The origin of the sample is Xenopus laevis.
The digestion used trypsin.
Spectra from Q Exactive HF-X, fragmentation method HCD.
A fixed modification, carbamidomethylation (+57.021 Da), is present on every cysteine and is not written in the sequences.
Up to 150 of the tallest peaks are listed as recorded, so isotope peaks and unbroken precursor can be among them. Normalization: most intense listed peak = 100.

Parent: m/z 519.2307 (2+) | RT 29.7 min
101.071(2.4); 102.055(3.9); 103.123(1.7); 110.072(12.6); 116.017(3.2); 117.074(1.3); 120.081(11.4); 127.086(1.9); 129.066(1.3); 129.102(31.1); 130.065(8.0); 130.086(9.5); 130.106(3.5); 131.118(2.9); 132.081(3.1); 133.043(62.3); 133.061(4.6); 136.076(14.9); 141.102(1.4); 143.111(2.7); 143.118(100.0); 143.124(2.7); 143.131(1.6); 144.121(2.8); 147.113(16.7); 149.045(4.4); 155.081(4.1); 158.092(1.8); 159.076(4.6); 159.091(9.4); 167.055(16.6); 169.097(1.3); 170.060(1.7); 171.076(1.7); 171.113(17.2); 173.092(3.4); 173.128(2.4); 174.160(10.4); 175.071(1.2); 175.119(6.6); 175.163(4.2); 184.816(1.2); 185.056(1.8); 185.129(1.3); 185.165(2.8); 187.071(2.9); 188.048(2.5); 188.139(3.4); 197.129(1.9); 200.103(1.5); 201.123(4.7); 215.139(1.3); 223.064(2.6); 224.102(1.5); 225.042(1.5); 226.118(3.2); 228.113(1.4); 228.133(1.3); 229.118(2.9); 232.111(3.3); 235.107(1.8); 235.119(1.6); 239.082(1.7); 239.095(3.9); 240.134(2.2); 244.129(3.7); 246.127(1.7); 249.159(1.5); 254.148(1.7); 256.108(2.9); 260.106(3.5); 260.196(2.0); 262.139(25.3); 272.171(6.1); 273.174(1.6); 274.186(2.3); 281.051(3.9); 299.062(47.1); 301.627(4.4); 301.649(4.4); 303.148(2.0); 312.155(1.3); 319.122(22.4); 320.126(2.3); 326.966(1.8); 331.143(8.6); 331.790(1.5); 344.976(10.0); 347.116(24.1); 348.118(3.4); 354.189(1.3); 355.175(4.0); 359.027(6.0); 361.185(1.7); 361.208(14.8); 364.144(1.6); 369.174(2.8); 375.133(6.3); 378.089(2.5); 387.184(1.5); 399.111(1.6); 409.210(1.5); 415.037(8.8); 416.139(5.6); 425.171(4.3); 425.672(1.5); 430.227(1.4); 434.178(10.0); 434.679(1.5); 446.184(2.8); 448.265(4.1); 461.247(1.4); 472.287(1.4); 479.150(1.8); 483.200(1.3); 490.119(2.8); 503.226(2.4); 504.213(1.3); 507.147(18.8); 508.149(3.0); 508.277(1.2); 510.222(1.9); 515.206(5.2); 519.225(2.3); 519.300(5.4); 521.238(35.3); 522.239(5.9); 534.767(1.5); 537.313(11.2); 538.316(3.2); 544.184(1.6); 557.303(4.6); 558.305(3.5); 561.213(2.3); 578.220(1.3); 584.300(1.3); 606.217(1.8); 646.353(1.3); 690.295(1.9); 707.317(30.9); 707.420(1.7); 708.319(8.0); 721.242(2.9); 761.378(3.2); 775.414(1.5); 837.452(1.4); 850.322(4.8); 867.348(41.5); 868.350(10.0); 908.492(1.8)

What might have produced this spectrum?
GLCWCVDK
Chance of being right: 0.99

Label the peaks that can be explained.
y1-H2O = 129.102 | y1-NH3 = 130.086 | y1-H2O isotope = 130.106 | imm. C(cam) = 133.043 | a2 = 143.118 | a2 isotope = 144.121 | y1 = 147.113 | imm. W = 159.091 | b2 = 171.113 | y2-H2O = 244.129 | y2 = 262.139 | a3 = 303.148 | b3 = 331.143 | y3 = 361.208 | int(CVD) = 375.133 | y6-H2O^2 = 425.171 | y6-H2O^2 isotope = 425.672 | y6^2 = 434.178 | y6^2 isotope = 434.679 | int(WCV) = 446.184 | y4-H2O = 503.226 | y4-NH3 = 504.213 | int(CWC) = 507.147 | int(CWC) isotope = 508.149 | precursor-H2O^2 = 510.222 | y4 = 521.238 | y4 isotope = 522.239 | int(WCVD) = 561.213 | int(CWCV) = 606.217 | y5-NH3 = 690.295 | y5 = 707.317 | y5 isotope = 708.319 | y6-NH3 = 850.322 | y6 = 867.348 | y6 isotope = 868.350

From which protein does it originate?
Insulin-like growth factor-binding protein 5 (igfbp5, Q90WV8), residues 232 to 239; the same sequence is also encoded elsewhere (other genes: 1).

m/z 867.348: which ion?
m/z: 867.348 | Ion: y6 | Description: the last 6 residues (CWCVDK), charge 1+

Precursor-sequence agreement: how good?
Error in ppm: -0.2 (calculated m/z 519.2308).

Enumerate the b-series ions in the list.
b2 and b3.